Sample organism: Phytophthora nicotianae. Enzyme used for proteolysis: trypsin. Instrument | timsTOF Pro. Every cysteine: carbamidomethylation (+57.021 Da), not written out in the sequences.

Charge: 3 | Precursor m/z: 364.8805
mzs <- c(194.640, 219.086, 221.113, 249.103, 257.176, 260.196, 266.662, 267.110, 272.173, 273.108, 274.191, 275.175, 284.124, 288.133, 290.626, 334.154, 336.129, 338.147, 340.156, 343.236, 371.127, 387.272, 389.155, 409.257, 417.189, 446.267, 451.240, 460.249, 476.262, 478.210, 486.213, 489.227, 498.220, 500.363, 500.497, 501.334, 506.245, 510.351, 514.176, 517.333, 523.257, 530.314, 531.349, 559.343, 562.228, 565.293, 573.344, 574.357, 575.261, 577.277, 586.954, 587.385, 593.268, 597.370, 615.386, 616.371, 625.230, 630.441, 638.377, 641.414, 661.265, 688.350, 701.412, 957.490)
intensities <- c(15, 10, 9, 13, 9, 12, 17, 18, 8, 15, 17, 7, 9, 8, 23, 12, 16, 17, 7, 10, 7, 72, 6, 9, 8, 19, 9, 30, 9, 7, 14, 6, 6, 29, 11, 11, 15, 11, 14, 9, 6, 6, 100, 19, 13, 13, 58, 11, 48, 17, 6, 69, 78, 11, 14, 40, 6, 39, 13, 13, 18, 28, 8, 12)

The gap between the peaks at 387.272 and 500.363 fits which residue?
The step is 113.091; leucine or isoleucine (L/I) has residue mass 113.084 and matches it.

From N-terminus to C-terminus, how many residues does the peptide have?
10 amino acid residues.

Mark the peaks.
{"274.191": "y2", "387.272": "y3", "500.363": "y4", "587.385": "y5", "267.110": "b2", "338.147": "b3", "506.245": "b5", "593.268": "b6", "249.103": "b2-H2O", "417.189": "b4-H2O", "575.261": "b6-H2O", "288.133": "b6-H2O 2+", "688.350": "b7-H2O"}

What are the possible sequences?
EHAPASILVR
Conf.: 0.99
Could also be: none close

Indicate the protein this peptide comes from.
Proteasome subunit alpha type-2 (AM588_10010022, A0A0W8DQ64), residues 104 to 113 (shared; other genes: 2).